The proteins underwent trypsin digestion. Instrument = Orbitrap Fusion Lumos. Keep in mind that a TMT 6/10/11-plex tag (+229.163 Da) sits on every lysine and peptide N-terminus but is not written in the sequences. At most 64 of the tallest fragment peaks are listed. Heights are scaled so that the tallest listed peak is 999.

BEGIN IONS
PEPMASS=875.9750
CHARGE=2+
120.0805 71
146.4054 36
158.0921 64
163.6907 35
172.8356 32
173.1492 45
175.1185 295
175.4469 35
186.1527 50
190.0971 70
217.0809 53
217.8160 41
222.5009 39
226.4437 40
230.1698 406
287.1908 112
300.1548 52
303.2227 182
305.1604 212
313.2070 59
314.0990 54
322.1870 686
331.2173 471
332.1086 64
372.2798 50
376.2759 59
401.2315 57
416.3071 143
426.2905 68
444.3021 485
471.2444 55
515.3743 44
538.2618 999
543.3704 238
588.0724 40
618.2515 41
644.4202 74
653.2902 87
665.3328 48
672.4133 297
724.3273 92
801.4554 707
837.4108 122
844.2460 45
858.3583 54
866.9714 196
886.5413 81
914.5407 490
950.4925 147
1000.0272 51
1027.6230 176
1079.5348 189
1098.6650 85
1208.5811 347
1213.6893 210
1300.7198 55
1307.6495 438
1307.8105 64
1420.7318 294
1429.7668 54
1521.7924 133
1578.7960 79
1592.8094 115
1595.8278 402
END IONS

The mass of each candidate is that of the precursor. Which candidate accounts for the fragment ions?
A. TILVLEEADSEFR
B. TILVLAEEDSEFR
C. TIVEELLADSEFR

C
Matched b and y ion counts: 14 for A, 12 for B and 22 for C.

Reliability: very strong
Fragment assignments: 120.0805 -> Imm-F, 158.0921 -> y1-17, 175.1185 -> y1, 217.0809 -> internal SE, 230.1698 -> tag ion, 300.1548 -> internal LAD, 303.2227 -> a1, 305.1604 -> y2-17, 314.0990 -> internal DSE-18, 322.1870 -> y2, 331.2173 -> b1, 332.1086 -> internal DSE, 416.3071 -> a2, 426.2905 -> b2-18, 444.3021 -> b2, 471.2444 -> internal IVEE, 515.3743 -> a3, 538.2618 -> y4, 543.3704 -> b3, 644.4202 -> a4, 653.2902 -> y5, 672.4133 -> b4, 724.3273 -> y6, 801.4554 -> b5, 837.4108 -> y7, 866.9714 -> precursor-18^2+, 886.5413 -> a6, 914.5407 -> b6, 950.4925 -> y8, 1027.6230 -> b7, 1079.5348 -> y9, 1098.6650 -> b8, 1208.5811 -> y10, 1213.6893 -> b9, 1300.7198 -> b10, 1307.6495 -> y11, 1420.7318 -> y12, 1429.7668 -> b11